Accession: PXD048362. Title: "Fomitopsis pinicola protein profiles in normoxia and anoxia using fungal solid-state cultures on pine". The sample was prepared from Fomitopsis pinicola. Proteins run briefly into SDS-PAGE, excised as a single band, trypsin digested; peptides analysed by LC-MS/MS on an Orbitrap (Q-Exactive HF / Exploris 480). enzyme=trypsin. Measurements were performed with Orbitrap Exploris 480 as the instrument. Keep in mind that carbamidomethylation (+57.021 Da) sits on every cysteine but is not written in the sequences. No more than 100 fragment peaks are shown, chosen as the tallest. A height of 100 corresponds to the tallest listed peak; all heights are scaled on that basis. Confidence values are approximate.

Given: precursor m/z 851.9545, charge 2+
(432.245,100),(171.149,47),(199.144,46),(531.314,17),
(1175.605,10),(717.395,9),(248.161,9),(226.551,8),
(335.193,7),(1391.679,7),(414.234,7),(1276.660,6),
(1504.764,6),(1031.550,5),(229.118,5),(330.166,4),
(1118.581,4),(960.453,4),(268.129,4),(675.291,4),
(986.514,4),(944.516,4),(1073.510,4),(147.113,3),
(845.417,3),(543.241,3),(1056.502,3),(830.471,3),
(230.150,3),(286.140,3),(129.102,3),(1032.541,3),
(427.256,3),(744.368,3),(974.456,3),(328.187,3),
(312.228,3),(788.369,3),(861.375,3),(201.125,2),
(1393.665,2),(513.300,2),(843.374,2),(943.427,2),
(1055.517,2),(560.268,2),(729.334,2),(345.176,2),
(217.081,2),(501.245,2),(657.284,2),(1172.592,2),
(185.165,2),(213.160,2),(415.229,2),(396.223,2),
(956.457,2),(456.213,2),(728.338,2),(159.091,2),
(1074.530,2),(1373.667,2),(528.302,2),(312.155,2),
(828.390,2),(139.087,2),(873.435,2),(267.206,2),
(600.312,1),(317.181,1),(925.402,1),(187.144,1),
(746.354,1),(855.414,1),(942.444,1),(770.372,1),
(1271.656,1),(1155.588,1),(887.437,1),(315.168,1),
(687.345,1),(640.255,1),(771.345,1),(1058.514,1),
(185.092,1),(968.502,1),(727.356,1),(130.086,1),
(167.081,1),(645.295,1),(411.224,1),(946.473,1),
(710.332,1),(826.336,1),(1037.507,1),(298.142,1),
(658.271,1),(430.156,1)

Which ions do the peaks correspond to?
y1 at 147.113, y2 at 248.161, y3 at 335.193, y4 at 432.245, y5 at 531.314, y6 at 717.395, y7 at 830.471, y8 at 944.516, y9 at 1031.550, y10 at 1118.581, y11 at 1175.605, y12 at 1276.660, y13 at 1391.679, y14 at 1504.764, b2 at 199.144, b3 at 312.228, b4 at 427.256, b5 at 528.302, b9 at 873.435, b10 at 986.514, b11 at 1172.592, b12 at 1271.656, y1-H2O at 129.102, y1-NH3 at 130.086, y2-H2O at 230.150, y3-H2O at 317.181, y4-H2O at 414.234, y5-H2O at 513.300, y13-H2O at 1373.667, y14-NH3^2 at 744.368, b9-H2O at 855.414, b10-H2O at 968.502, a2 at 171.149, internal PS-H2O at 167.081, internal PS at 185.092, internal VL-CO at 185.165, internal LD-CO at 201.125, internal VL at 213.160, internal DT at 217.081, internal LD at 229.118, internal PST-H2O at 268.129, internal PST at 286.140, internal LDT-H2O at 312.155, internal SNL at 315.168, internal VLD at 328.187, internal LDT at 330.166, internal SNLW at 501.245, imm. W at 159.091

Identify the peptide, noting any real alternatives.
1. VVLDTGSSNLWVPSTK, 99%

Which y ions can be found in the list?
y1, y2, y3, y4, y5, y6, y7, y8, y9, y10, y11, y12, y13 and y14.